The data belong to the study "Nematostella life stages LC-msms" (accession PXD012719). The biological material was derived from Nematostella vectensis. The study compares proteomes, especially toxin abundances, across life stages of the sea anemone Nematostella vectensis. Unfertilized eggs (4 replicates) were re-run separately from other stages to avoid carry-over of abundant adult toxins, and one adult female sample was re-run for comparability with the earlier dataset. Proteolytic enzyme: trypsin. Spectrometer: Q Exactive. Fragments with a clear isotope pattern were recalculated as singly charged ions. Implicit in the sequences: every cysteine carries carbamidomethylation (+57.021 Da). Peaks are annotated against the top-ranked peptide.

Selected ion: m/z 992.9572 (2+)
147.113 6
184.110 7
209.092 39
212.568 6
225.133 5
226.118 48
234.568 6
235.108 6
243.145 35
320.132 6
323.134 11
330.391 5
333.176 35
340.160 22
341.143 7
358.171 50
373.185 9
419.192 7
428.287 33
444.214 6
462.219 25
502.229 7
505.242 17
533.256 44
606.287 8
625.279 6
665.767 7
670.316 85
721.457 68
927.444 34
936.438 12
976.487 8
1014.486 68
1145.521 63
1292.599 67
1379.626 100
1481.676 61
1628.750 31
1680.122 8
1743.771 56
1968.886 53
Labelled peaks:
147.11: y1
225.13: b2-H2O
226.12: b2-NH3
235.11: SF internal
243.15: b2
333.18: y3
340.16: b3-H2O
341.14: b3-NH3
358.17: b3
444.21: y4-H2O
462.22: y4
505.24: b4
533.26: y5
606.29: b5
670.32: y6
927.44: y9
1014.49: y10
1145.52: y11
1292.60: y12
1379.63: y13
Peptide matches:
- NKDFTSFMSSGIHAEGEK | secure
Matched intensity: 62%; Order not shown by the fragments: N1-K2, S10-I12, G16-E17